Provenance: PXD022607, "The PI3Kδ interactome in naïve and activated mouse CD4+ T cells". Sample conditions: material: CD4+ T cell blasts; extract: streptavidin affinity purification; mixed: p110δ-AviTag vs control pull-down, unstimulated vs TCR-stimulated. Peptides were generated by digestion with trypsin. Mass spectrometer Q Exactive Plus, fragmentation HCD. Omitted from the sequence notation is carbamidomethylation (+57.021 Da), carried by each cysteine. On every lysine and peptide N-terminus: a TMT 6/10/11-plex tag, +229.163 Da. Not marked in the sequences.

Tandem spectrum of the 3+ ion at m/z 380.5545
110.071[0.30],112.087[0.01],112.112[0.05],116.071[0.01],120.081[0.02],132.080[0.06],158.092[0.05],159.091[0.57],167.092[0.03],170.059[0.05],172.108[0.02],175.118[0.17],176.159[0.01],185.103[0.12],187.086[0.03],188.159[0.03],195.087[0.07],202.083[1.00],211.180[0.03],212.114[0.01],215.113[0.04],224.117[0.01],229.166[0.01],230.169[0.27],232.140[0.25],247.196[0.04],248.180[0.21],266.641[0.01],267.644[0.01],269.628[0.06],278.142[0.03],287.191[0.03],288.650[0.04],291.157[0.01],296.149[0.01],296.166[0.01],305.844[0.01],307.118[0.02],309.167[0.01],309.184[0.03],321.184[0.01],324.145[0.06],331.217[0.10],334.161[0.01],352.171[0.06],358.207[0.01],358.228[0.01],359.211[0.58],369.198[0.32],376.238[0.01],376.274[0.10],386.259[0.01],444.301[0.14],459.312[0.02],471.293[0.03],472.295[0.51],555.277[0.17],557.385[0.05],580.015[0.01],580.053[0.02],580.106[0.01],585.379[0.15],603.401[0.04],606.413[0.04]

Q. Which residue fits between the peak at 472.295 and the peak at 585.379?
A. With a residue mass of 113.084, leucine or isoleucine (L/I) matches the gap of 113.084.

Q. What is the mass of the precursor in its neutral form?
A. Mass (neutral) 1138.642 Da, computed as (m/z − 1.00728) × 3.

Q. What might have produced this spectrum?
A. EIIWHGR
Assignment confidence: probable, 95%
Next best: none

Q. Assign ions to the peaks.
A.
- 110.071: Imm-H
- 112.087: Imm-R-17
- 158.092: y1-17
- 159.091: Imm-W
- 167.092: int. HG-28
- 175.118: y1
- 185.103: y3(2+)
- 195.087: int. HG
- 215.113: y2-17
- 230.169: tag ion
- 232.140: y2
- 269.628: y4-17(2+)
- 278.142: y4(2+)
- 296.149: int. WH-28
- 324.145: int. WH
- 331.217: a1
- 352.171: y3-17
- 359.211: b1
- 369.198: y3
- 444.301: a2
- 472.295: b2
- 555.277: y4
- 557.385: a3
- 585.379: b3

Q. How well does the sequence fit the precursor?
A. Calculated m/z 380.5556 implies an error of -2.9 ppm.

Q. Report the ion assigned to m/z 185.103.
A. m/z: 185.103 | Ion: y3(2+) | Description: the last 3 residues (HGR), charge 2+

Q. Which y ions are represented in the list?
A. y1, y2, y3 and y4.